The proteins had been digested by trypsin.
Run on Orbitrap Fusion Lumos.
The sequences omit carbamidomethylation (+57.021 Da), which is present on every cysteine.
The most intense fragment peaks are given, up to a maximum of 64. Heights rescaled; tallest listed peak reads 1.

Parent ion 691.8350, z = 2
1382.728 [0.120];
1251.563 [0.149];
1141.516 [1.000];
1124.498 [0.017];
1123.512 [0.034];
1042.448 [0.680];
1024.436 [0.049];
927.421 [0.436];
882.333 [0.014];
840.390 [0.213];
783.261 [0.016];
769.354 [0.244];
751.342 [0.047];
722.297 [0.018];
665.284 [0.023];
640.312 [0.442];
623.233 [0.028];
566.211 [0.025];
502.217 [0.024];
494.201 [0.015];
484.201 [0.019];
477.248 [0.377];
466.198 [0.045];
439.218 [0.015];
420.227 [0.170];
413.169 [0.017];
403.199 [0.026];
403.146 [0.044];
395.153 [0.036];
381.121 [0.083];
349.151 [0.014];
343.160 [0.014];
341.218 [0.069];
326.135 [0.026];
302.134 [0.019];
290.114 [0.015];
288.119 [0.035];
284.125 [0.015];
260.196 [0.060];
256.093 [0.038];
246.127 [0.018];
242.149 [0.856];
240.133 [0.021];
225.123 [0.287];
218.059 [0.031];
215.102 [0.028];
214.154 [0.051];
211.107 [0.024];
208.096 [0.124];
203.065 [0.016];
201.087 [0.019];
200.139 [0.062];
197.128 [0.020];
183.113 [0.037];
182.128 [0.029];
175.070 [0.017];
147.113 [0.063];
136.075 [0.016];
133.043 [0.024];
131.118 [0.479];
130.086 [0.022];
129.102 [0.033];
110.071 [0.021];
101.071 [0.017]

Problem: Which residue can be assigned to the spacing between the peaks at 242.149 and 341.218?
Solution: Gap of 99.069 observed, consistent with residue mass 99.068 for valine (V).

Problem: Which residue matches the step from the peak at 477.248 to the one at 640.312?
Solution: The interval measures 163.064 and matches tyrosine (Y), residue mass 163.063.

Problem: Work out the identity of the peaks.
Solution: 147.11 = y1 +K, 260.20 = y2 +L, 420.23 = y3 +C, 477.25 = y4 +G, 640.31 = y5 +Y, 769.35 = y6 +E, 840.39 = y7 +A, 927.42 = y8 +S, 1042.45 = y9 +D, 1141.52 = y10 +V, 242.15 = b2 +LQ, 341.22 = b3 +V, 129.10 = y1-H2O, 130.09 = y1-NH3, 403.20 = y3-NH3, 751.34 = y6-H2O, 1024.44 = y9-H2O, 1123.51 = y10-H2O, 1124.50 = y10-NH3, 1251.56 = y11-H2O, 225.12 = b2-NH3, 439.22 = b4-NH3, 214.15 = a2, 175.07 = DS-CO internal, 201.09 = AE internal, 203.07 = DS internal, 215.10 = VD internal, 218.06 = GC internal, 284.13 = VDS-H2O internal, 288.12 = SAE internal, 302.13 = VDS internal, 343.16 = QVD internal, 381.12 = YGC internal, 403.15 = DSAE internal, 101.07 = Q immonium, 133.04 = C(cam) immonium, 136.08 = Y immonium

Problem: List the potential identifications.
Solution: LQVDSAEYGCLK
Confidence: very high, 99%
Other contenders: none in contention

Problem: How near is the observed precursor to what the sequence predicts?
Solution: The calculated value is m/z 691.8347, and the resulting error is +0.5 ppm.

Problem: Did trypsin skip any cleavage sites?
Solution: Missed cleavages: none.

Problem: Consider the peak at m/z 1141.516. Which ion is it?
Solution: The ion at m/z 1141.516 is y10, corresponding to the last 10 residues (VDSAEYGCLK), charge 1+.